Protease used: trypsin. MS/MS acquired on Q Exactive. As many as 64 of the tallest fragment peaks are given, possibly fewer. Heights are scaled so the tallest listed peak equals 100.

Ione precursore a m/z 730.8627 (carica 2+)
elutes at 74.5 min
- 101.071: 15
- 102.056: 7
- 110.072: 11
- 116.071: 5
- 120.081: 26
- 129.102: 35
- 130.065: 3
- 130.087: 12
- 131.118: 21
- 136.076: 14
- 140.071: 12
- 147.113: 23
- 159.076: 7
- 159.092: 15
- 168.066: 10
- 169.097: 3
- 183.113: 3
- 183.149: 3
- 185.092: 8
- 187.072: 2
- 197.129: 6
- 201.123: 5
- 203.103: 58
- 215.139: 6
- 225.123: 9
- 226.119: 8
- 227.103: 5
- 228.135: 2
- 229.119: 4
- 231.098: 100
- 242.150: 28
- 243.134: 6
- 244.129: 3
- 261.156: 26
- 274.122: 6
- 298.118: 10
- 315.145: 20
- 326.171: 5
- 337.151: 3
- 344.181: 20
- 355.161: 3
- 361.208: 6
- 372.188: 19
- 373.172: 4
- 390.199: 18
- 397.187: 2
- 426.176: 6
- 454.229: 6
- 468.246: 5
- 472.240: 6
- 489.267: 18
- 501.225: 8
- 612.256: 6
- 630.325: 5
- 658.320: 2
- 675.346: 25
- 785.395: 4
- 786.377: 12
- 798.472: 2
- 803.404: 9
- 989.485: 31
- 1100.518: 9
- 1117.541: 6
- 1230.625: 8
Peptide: TELQWQWVENK 99%
Modified residues: none; Chemical formula: C67H97N17O20; Monoisotopic mass: 1459.7096 Da; Mass error: +0.9 ppm; Intensity explained: 75%; Bond coverage: 9 of 10; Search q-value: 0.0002; Stretches of unproven order: T1-E2
Peaks accounted for: 101.071: imm(Q); 102.056: imm(E); 129.102: y1-H2O+; 130.087: y1-NH3+; 147.113: y1+; 159.092: imm(W); 201.123: internal-VE-CO; 203.103: a2+; 215.139: internal-EL-CO; 225.123: internal-EL-H2O; 229.119: internal-VE; 231.098: b2+; 242.150: internal-LQ; 243.134: internal-EL; 244.129: y2-NH3+; 261.156: y2+; 315.145: internal-QW; 326.171: b3-H2O+; 344.181: b3+; 372.188: y3-H2O+; 373.172: y3-NH3+; 390.199: y3+; 454.229: b4-H2O+; 472.240: b4+; 489.267: y4+; 501.225: internal-WQW; 630.325: a5+; 658.320: b5+; 675.346: y5+; 785.395: y6-H2O+; 786.377: b6+; 803.404: y6+; 989.485: y7+; 1100.518: y8-NH3+; 1117.541: y8+; 1230.625: y9+